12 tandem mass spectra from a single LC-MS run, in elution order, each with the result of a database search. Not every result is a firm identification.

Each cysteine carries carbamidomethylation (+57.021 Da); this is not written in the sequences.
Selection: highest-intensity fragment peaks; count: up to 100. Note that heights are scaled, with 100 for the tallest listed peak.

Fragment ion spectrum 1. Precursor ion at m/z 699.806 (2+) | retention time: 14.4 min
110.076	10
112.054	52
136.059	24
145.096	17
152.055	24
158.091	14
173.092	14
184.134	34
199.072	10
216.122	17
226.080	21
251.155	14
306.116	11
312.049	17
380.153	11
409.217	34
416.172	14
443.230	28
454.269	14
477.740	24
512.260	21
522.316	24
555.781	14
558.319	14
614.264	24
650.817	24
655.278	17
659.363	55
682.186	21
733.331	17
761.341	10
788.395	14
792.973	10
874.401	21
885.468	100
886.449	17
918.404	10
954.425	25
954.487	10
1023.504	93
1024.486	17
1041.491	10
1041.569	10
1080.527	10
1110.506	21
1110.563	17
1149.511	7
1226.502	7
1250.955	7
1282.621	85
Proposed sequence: TASSS[Phospho]PEHLSFR
ID confidence: confident
Close rivals: none close
Annotated peaks: [(145.096, "a2"), (158.091, "y1-NH3"), (173.092, "b2"), (409.217, "y3"), (416.172, "b5-H3PO4"), (443.230, "y7^2"), (477.740, "y8-H3PO4^2"), (650.817, "p-H3PO4^2"), (659.363, "y5"), (788.395, "y6"), (885.468, "y7"), (954.487, "y8-H3PO4"), (1041.491, "y9-H3PO4"), (1226.502, "y10")]

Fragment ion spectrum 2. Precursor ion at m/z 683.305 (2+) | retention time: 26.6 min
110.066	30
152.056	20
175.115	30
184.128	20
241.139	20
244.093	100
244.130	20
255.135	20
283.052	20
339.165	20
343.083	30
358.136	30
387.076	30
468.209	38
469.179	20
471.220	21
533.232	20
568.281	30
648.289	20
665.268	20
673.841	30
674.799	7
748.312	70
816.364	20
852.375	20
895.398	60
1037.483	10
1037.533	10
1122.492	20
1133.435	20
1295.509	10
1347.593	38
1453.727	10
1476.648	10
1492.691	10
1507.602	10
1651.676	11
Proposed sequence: NENLFGSAGEDGR
ID confidence: probable
Close rivals: none close
Annotated peaks: [(244.093, "b2"), (358.136, "b3"), (471.220, "b4"), (533.232, "y5"), (674.799, "p-NH3^2"), (895.398, "y9")]

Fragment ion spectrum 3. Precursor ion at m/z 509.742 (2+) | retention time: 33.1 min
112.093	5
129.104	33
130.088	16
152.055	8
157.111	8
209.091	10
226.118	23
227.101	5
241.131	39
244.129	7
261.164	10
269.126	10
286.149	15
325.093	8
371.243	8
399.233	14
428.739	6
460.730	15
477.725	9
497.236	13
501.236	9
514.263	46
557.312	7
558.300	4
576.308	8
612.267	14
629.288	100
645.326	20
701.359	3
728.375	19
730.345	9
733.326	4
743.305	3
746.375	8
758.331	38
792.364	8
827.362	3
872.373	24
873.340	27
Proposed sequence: REIDDENK
ID confidence: confident
Close rivals: none close
Annotated peaks: [(130.088, "y1-NH3"), (244.129, "y2-NH3"), (269.126, "b2-NH3"), (286.149, "b2"), (371.243, "a3"), (399.233, "b3"), (497.236, "b4-NH3"), (501.236, "p-NH3^2"), (514.263, "b4"), (612.267, "b5-NH3"), (629.288, "b5"), (733.326, "y6"), (758.331, "b6"), (872.373, "b7")]

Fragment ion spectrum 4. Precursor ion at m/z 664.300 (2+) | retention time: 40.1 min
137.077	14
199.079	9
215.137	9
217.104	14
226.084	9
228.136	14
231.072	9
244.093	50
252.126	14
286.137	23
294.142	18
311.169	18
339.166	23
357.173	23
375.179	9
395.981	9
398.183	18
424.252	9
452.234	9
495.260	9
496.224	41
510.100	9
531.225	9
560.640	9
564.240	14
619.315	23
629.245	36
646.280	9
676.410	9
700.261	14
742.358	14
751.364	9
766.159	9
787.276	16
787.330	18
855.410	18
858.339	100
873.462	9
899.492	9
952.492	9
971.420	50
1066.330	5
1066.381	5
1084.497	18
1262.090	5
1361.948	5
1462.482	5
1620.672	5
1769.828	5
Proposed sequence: ENIIASASS[Phospho]PMK
ID confidence: likely
Close rivals: ENIIASAS[Phospho]SPMK [unlikely]; ENIIAS[Phospho]ASSPMK [unlikely]
The doubt is over which residue is modified.
Annotated peaks (top candidate): [(226.084, "b2-H2O"), (244.093, "b2"), (339.166, "b3-H2O"), (357.173, "b3"), (629.245, "y5"), (700.261, "y6"), (855.410, "b9-H3PO4"), (858.339, "y8"), (873.462, "y9-H3PO4"), (952.492, "b10-H3PO4"), (971.420, "y9"), (1084.497, "y10")]

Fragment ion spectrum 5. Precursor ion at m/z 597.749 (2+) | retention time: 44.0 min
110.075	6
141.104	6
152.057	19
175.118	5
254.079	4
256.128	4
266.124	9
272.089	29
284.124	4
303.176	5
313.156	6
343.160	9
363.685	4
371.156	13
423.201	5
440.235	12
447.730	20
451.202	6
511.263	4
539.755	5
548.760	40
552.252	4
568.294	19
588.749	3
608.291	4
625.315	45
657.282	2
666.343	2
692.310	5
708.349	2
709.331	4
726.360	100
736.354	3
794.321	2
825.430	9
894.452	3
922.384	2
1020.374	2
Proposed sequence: SDS[Phospho]VTGGAHQR
ID confidence: probable
Close rivals: none close
Annotated peaks: [(175.118, "y1"), (266.124, "internal HQ"), (272.089, "b3-H3PO4"), (303.176, "y2"), (363.685, "y7^2"), (371.156, "b4-H3PO4"), (440.235, "y3"), (447.730, "y9-H3PO4^2"), (548.760, "p-H3PO4^2"), (568.294, "y5"), (608.291, "y6-NH3"), (625.315, "y6"), (657.282, "b8-H3PO4"), (708.349, "y7-H2O"), (709.331, "y7-NH3"), (726.360, "y7"), (825.430, "y8"), (894.452, "y9-H3PO4"), (1020.374, "b10")]

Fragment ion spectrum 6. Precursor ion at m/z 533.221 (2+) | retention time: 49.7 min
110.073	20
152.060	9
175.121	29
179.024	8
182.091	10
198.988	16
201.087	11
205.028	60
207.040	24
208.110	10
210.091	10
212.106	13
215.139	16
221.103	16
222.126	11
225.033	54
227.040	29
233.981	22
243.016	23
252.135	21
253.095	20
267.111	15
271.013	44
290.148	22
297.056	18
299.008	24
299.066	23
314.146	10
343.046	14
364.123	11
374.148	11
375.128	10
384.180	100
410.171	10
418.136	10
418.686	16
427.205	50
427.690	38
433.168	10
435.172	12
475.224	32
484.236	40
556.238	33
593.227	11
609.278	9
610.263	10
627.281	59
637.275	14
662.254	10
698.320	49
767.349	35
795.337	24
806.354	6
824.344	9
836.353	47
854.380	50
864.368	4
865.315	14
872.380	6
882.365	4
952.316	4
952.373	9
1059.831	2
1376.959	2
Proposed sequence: ISS[Phospho]AAEHDR
ID confidence: confident
Close rivals: none close
Annotated peaks: [(110.073, "imm. H"), (175.121, "y1"), (201.087, "internal AE"), (253.095, "internal HD"), (267.111, "internal EH"), (290.148, "y2"), (314.146, "y5^2"), (384.180, "y7-H3PO4^2"), (410.171, "y3-NH3"), (427.205, "y3"), (427.690, "y8-H3PO4^2"), (433.168, "y7^2"), (484.236, "p-H3PO4^2"), (556.238, "y4"), (609.278, "y5-H2O"), (610.263, "y5-NH3"), (627.281, "y5"), (698.320, "y6"), (767.349, "y7-H3PO4"), (854.380, "y8-H3PO4"), (865.315, "y7")]

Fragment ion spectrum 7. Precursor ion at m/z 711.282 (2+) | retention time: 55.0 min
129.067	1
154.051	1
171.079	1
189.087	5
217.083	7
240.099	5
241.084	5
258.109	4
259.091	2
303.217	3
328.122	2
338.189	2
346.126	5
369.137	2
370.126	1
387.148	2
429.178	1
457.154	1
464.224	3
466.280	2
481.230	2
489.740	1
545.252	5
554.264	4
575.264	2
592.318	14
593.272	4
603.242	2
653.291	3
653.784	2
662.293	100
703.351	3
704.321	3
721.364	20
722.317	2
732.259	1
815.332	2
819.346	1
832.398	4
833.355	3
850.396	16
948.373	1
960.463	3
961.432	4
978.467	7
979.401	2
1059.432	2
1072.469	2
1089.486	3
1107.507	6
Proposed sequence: SEEQEEGS[Phospho]YRK
ID confidence: confident
Close rivals: none close
Annotated peaks: [(189.087, "a2"), (217.083, "b2"), (240.099, "internal EQ-H2O"), (241.084, "internal EE-H2O"), (258.109, "internal EQ"), (259.091, "internal EE"), (303.217, "y2"), (328.122, "b3-H2O"), (346.126, "b3"), (457.154, "b4-NH3"), (466.280, "y3"), (489.740, "y8-H3PO4^2"), (554.264, "y9-H3PO4^2"), (592.318, "y5-H3PO4"), (603.242, "y9^2"), (662.293, "p-H3PO4^2"), (721.364, "y6-H3PO4"), (732.259, "b6"), (819.346, "y6"), (850.396, "y7-H3PO4"), (948.373, "y7"), (978.467, "y8-H3PO4"), (1059.432, "y8-NH3"), (1107.507, "y9-H3PO4")]

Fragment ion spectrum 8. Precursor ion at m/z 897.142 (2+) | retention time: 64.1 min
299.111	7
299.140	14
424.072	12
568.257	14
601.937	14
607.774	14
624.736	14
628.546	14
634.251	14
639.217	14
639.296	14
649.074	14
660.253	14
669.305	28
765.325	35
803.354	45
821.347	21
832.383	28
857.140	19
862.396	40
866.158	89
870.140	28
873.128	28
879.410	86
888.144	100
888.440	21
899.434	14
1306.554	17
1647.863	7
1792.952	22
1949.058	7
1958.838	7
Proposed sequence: not identified

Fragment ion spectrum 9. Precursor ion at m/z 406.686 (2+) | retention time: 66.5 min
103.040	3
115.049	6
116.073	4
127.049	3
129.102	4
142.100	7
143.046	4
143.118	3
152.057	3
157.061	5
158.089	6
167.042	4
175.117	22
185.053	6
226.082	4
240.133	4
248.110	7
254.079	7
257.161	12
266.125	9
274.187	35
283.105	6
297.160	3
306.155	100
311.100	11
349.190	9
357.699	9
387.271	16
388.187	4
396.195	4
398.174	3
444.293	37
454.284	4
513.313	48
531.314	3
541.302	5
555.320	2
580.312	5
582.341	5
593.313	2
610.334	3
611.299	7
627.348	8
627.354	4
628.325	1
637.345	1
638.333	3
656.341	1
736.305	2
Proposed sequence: SNS[Phospho]GIVR
ID confidence: probable
Close rivals: none close
Annotated peaks: [(158.089, "y1-NH3"), (175.117, "y1"), (185.053, "b2-NH3"), (257.161, "y2-NH3"), (274.187, "y2"), (306.155, "y5^2"), (357.699, "p-H3PO4^2"), (387.271, "y3"), (398.174, "p-NH3^2"), (444.293, "y4"), (513.313, "y5-H3PO4"), (611.299, "y5"), (627.354, "y6-H3PO4")]

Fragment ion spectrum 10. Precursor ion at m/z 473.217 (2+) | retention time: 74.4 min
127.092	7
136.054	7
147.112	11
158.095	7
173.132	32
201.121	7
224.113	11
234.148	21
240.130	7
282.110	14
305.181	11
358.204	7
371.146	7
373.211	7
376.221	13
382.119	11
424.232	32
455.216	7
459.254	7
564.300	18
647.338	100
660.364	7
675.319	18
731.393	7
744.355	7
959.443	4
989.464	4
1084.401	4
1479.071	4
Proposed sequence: SLT[Phospho]STAASK
ID confidence: probable
Close rivals: SLTST[Phospho]AASK [unlikely]
The doubt is over which residue is modified.
Annotated peaks (top candidate): [(147.112, "y1"), (173.132, "a2"), (201.121, "b2"), (234.148, "y2"), (305.181, "y3"), (358.204, "y4-H2O"), (376.221, "y4"), (424.232, "p-H3PO4^2"), (459.254, "y5-H2O"), (564.300, "y6"), (647.338, "y7-H3PO4")]

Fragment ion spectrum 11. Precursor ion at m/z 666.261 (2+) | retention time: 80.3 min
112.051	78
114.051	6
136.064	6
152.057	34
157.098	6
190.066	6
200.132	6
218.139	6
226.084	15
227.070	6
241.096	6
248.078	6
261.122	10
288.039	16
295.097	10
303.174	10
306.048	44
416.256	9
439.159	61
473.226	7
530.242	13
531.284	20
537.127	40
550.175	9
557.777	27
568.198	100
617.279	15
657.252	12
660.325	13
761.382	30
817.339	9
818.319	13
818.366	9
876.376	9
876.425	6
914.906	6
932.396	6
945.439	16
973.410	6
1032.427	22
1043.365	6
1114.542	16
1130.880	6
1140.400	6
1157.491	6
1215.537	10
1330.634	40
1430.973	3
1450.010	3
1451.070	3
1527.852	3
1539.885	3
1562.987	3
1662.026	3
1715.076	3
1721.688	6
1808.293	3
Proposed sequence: SSNS[Phospho]DTEDLQR
ID confidence: probable
Close rivals: none close
Annotated peaks: [(303.174, "y2"), (416.256, "y3"), (531.284, "y4"), (657.252, "p-H2O^2"), (660.325, "y5"), (1140.400, "y9-NH3")]

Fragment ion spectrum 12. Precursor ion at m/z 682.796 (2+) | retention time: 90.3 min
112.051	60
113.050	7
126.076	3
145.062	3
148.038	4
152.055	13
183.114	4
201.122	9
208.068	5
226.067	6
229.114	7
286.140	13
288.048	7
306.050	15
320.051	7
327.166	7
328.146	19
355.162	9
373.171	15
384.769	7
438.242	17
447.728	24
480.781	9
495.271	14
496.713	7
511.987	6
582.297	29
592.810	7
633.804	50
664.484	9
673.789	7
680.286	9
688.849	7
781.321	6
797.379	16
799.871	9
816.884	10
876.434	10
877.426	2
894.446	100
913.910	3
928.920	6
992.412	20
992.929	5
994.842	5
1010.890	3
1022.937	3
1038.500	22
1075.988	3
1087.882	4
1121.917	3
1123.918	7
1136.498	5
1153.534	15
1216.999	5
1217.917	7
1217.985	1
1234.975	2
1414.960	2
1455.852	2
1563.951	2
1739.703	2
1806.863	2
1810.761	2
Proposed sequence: LDGSPNTSGPPS[Phospho]R
ID confidence: confident
Close rivals: none close
Annotated peaks: [(201.122, "a2"), (229.114, "b2"), (286.140, "b3"), (355.162, "b4-H2O"), (373.171, "b4"), (438.242, "y4-H3PO4"), (447.728, "y9-H3PO4^2"), (495.271, "y5-H3PO4"), (496.713, "y9^2"), (582.297, "y6-H3PO4"), (633.804, "p-H3PO4^2"), (673.789, "p-H2O^2"), (680.286, "y6"), (781.321, "y7"), (797.379, "y8-H3PO4"), (894.446, "y9-H3PO4"), (992.412, "y9"), (1038.500, "y11-H3PO4"), (1153.534, "y12-H3PO4")]

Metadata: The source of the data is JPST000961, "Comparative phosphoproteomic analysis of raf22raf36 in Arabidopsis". Origin (species): Arabidopsis thaliana. Digestion was done with trypsin. Instrument of acquisition: TripleTOF 5600.